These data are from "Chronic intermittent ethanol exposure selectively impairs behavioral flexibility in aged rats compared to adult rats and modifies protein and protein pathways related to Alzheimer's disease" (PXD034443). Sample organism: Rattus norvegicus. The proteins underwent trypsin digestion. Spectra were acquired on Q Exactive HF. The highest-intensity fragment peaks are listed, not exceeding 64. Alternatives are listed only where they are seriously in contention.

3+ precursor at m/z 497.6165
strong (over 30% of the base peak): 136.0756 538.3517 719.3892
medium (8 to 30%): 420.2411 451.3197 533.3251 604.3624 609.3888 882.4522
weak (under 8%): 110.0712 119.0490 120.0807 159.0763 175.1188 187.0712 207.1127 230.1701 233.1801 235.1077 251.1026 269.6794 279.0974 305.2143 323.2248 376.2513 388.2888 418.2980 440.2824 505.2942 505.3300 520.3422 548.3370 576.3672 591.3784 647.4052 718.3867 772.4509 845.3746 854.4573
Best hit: [TMTpro]-DLADYASK[TMTpro]
Conf.: very strong
Modifications: a TMTpro tag on the N-terminus and a TMTpro tag on K8
Elemental formula: C54[13C]14H109N11[15N]4O21
Calculated mass: 1489.8274 Da
Error: +0.2 ppm
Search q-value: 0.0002
Species: Rattus norvegicus
Residues the ladder does not order: none
Ions assigned:
m/z 451.3197: y1
m/z 538.3517: y2
m/z 269.6794: y2(2+)
m/z 609.3888: y3
m/z 772.4509: y4
m/z 420.2411: b1
m/z 533.3251: b2
m/z 604.3624: b3
m/z 719.3892: b4
m/z 882.4522: b5
m/z 520.3422: y2-H2O
m/z 591.3784: y3-H2O
m/z 505.3300: a2
m/z 576.3672: a3
m/z 854.4573: a5
m/z 159.0763: internal AS
m/z 187.0712: internal AD
m/z 207.1127: internal YA-CO
m/z 235.1077: internal YA
m/z 251.1026: internal DY-CO
m/z 279.0974: internal DY
m/z 136.0756: imm. Y
m/z 305.2143: intact tag